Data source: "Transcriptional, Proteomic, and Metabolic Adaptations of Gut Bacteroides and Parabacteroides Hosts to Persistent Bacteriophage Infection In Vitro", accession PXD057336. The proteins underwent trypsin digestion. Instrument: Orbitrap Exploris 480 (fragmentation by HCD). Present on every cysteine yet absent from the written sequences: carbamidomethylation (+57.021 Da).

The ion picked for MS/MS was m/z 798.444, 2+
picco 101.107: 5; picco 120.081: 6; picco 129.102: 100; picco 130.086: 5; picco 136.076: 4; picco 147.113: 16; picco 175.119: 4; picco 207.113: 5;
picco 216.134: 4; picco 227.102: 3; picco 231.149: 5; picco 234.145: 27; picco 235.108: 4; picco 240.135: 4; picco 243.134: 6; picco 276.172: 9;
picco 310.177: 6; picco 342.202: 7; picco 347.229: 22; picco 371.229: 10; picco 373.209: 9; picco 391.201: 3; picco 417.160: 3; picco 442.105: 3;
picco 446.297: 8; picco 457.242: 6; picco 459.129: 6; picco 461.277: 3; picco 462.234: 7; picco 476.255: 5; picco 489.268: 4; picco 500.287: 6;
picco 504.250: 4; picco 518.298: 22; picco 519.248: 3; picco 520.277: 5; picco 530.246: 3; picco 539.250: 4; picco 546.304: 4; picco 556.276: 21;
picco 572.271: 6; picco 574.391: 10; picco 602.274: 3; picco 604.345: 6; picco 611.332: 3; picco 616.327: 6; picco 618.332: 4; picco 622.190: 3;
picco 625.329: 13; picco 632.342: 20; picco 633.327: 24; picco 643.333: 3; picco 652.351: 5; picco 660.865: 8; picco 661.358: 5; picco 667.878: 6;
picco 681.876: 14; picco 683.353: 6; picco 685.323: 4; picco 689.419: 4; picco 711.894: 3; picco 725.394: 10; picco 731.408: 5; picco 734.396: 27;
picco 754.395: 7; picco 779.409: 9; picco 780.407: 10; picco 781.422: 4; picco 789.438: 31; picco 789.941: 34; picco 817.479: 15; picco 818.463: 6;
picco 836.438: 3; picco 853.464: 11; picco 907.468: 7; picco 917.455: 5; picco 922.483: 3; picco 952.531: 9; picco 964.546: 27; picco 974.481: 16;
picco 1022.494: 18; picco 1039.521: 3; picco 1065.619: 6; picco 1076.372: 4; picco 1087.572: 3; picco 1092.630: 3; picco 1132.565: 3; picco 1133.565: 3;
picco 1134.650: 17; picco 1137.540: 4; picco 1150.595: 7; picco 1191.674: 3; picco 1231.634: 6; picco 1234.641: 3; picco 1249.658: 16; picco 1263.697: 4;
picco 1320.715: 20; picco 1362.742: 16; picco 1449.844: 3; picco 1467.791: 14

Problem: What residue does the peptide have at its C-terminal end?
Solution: Lysine, K.

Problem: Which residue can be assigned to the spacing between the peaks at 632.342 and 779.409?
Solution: The gap equals 147.067 and corresponds to phenylalanine (F), which has a residue mass of 147.068.

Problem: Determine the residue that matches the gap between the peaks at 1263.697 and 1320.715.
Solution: Between the peaks lies a gap of 57.018, matching glycine (G), for which the residue mass is 57.021.

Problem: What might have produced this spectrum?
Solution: KFGEGIFGADKVLSK
Probability: 99%

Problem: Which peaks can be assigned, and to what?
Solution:
y1	147.113
y2	234.145
y3	347.229
y4	446.297
y5	574.391
y6	689.419
y8	817.479
y9	964.546
y11	1134.650
y12	1263.697
y13	1320.715
y13 2+	660.865
y14	1467.791
y14 2+	734.396
b2	276.172
b4	462.234
b6	632.342
b7	779.409
b8	836.438
b9	907.468
b10	1022.494
b11	1150.595
b12	1249.658
b12 2+	625.329
b13	1362.742
b13 2+	681.876
b14 2+	725.394
y1-H2O	129.102
y1-NH3	130.086
y2-H2O	216.134
y13-NH3 2+	652.351
b11-NH3	1133.565
b12-H2O 2+	616.327
a1	101.107
a6	604.345
precursor-H2O 2+	789.438
Imm-F	120.081
precursor-H2O 2+ isotope	789.941
Another precursor seems to contribute: TADELLVVAHGNSLR (2+), giving y1 175.119, b4 417.160, b5 530.246, b6 643.333, y6 683.353, y7 754.395, y8 853.464, y9 952.531, y10 1065.619